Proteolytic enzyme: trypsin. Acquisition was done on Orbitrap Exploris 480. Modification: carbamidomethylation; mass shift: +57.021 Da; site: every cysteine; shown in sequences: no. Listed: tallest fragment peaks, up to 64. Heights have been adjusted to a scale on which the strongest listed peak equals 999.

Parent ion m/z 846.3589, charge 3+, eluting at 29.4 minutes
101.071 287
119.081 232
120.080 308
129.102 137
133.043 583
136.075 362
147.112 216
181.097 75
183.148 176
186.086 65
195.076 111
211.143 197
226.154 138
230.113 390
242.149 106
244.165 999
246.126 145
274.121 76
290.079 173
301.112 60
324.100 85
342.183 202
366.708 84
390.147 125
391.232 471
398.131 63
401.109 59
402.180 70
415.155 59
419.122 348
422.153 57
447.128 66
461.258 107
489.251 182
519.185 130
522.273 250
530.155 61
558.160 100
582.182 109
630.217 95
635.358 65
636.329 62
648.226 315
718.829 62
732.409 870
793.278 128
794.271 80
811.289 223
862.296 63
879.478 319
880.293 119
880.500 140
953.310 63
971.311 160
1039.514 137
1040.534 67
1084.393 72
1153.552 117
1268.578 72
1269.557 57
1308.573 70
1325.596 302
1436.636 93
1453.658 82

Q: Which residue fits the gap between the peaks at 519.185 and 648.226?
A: Delta = 129.041; match: glutamate (E) (residue mass 129.043).

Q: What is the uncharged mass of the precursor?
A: That works out to 2536.055 Da: (m/z − 1.00728) × 3.

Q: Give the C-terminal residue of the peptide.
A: The residue is lysine (K).

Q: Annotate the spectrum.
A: 101.071 = Q immonium; 120.080 = F immonium; 129.102 = y1-H2O; 133.043 = C(cam) immonium; 136.075 = Y immonium; 147.112 = y1; 183.148 = int PI-CO; 186.086 = int QG; 211.143 = int PI; 226.154 = y2-H2O; 230.113 = b2; 242.149 = int IQ; 244.165 = y2; 246.126 = int CI-CO; 274.121 = int CI; 290.079 = int CE; 301.112 = int QGD; 324.100 = int YC; 342.183 = int PIM; 366.708 = y6 2+; 390.147 = b3; 391.232 = y3; 401.109 = int CEE-H2O; 402.180 = int CIQ; 415.155 = int QGDN; 419.122 = int CEE; 422.153 = int EEY; 447.128 = int GDNC; 489.251 = int FPIM; 519.185 = b4; 522.273 = y4; 582.182 = int CEEY; 630.217 = b5-H2O; 635.358 = y5; 648.226 = b5; 732.409 = y6; 793.278 = b6-H2O; 794.271 = b6-NH3; 811.289 = b6; 879.478 = y7; 953.310 = b7-H2O; 971.311 = b7; 1039.514 = y8; 1153.552 = y9; 1268.578 = y10; 1308.573 = y11-NH3; 1325.596 = y11; 1436.636 = y12-NH3; 1453.658 = y12

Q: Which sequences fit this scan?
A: TQCEEYCIQGDNCFPIMFPK (99%)

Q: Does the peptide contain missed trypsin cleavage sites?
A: Count: 0.

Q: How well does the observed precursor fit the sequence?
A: Calculated m/z 846.3583 implies an error of +0.7 ppm.

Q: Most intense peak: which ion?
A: m/z 244.165 is y2: the last 2 residues (PK), charge 1+.

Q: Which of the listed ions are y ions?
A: y1, y2, y3, y4, y5, y6, y7, y8, y9, y10, y11 and y12.